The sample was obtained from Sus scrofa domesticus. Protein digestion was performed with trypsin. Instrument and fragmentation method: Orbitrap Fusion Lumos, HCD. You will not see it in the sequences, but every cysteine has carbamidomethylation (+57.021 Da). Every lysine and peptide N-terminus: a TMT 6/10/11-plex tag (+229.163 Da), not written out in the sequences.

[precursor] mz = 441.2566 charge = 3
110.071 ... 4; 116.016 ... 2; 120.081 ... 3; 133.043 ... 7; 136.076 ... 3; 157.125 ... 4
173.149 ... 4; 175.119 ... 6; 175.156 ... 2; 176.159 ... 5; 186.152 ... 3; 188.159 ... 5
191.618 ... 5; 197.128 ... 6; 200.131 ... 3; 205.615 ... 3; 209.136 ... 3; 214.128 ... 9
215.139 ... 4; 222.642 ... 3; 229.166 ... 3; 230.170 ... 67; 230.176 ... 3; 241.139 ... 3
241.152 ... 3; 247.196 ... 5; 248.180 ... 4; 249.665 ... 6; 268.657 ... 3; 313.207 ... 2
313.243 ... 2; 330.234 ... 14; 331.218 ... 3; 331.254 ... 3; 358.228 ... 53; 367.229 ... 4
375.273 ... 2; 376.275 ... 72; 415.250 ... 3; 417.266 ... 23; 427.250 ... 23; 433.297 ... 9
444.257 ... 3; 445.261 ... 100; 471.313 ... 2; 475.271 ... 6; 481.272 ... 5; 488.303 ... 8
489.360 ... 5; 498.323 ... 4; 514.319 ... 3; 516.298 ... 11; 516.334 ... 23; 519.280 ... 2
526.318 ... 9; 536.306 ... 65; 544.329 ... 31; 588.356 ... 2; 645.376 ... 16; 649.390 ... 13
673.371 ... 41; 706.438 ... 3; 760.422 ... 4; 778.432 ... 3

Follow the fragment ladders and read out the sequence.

Precursor record: m/z 441.2566 | charge 3+ | neutral mass 1320.748 Da.

From a start of water plus a proton (19.018), the y ions read from the C-terminal end:
y1 376.275: +357.257 = K(+229.16)
y2 536.306: +160.031 = C(+57.02)
y3 649.390: +113.084 = L/I
y4 778.432: +129.042 = E
What is left from the last y ion to MH+: 543.32 = a gap (residues unknown)

The b-ion series, read from the N-terminus, with a start of 1.007 (one proton):
b1 358.228: +357.221 = Q with the terminal +229.16
b2 445.261: +87.033 = S
b3 544.329: +99.068 = V
b4 673.371: +129.042 = E
Final b -> MH+ less water: 630.37 = a gap (residues unknown)

The match is the peptide QSVELCK. Its calculated mass is 1320.748 Da. Caveat: nothing in these steps tells L from I.

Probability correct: 99%
Explained peaks: immonium C(cam) 133.043 | tag ion 230.170 | y2(2+) 268.657 | a1 330.234 | b1 358.228 | y1 376.275 | a2 417.266 | b2-H2O 427.250 | b2 445.261 | a3 516.334 | y2-NH3 519.280 | b3-H2O 526.318 | y2 536.306 | b3 544.329 | a4 645.376 | y3 649.390 | b4 673.371 | y4-H2O 760.422 | y4 778.432